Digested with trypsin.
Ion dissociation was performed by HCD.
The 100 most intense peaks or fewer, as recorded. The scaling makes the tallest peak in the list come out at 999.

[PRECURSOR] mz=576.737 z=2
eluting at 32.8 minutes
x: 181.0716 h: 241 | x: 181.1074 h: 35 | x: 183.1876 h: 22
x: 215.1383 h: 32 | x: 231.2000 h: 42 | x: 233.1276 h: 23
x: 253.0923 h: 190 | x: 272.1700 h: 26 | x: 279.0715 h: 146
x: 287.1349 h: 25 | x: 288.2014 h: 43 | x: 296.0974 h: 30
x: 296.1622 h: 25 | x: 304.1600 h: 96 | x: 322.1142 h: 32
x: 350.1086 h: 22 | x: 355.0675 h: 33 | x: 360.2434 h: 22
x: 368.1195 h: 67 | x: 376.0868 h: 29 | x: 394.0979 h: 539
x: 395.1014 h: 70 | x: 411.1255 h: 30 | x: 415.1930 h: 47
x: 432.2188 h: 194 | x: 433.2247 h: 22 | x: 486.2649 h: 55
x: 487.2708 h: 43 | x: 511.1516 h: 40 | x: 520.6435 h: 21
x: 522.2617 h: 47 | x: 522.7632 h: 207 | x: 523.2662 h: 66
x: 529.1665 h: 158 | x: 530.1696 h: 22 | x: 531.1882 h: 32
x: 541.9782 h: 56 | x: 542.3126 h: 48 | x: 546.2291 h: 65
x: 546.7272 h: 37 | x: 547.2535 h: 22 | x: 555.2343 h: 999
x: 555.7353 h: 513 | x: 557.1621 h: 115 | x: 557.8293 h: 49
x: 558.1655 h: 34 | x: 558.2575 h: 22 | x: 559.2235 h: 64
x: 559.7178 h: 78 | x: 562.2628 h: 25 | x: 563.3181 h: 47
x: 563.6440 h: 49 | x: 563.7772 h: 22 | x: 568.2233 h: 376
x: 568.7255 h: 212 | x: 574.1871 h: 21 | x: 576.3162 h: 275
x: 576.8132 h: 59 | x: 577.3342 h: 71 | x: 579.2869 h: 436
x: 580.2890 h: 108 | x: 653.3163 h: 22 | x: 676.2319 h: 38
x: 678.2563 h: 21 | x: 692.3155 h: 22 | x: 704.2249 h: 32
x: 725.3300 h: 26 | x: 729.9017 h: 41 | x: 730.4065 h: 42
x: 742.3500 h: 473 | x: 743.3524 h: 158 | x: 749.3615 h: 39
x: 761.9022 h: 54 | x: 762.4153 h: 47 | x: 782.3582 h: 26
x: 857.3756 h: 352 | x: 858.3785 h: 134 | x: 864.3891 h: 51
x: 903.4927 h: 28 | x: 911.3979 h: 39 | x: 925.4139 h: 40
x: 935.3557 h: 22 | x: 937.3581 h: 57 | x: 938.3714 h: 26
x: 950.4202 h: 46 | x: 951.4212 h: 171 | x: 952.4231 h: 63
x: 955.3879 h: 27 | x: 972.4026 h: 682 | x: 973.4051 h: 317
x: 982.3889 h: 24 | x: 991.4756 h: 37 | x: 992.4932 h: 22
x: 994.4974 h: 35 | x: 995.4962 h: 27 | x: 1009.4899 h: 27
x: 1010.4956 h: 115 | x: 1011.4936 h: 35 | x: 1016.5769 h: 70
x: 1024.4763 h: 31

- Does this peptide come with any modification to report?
  Yes, the peptide has carbamylation on the N-terminus.

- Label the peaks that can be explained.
  y2+ = 304.1600; y3+ = 432.2188; y4+ = 579.2869; y5+ = 742.3500; y6+ = 857.3756; y7+ = 972.4026; b1+ = 181.0716; b2+ = 296.0974; b3+ = 411.1255; b4+ = 574.1871; y2-NH3+ = 287.1349; y3-NH3+ = 415.1930; y4-NH3+ = 562.2628; y5-NH3+ = 725.3300; p-NH3++ = 568.2233; y3+ 13C = 433.2247; p-NH3++ 13C = 568.7255; y4+ 13C = 580.2890; y5+ 13C = 743.3524; y6+ 13C = 858.3785; y7+ 13C = 973.4051

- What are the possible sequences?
  (carb)-HDDYFQER
P(correct): 0.99
Could also be: none found